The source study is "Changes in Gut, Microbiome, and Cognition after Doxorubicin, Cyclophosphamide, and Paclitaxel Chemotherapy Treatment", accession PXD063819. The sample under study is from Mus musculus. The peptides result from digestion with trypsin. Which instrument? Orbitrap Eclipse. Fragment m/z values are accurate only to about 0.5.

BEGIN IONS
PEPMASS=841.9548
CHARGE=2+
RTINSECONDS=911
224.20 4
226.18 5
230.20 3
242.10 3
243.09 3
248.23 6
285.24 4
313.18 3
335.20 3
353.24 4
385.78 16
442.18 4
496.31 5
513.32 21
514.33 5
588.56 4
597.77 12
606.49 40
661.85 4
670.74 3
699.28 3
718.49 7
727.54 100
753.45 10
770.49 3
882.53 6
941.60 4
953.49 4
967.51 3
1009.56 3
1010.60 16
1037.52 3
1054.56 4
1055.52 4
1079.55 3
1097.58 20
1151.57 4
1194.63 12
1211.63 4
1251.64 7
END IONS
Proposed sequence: [TMT6plex]-LNQAAISQDHFLP
Probability correct: 0.90
Formula: C73[13C]4H120N19[15N]O22
Precursor error: -2.4 ppm
Species: Mus musculus
Measured neutral mass: 1681.895 Da
Fragment ions: 513.32 [y4]; 670.74 [y12^2]; 727.54 [b5]; 1009.56 [y9-18]; 1010.60 [y9-17]; 1037.52 [b8-18]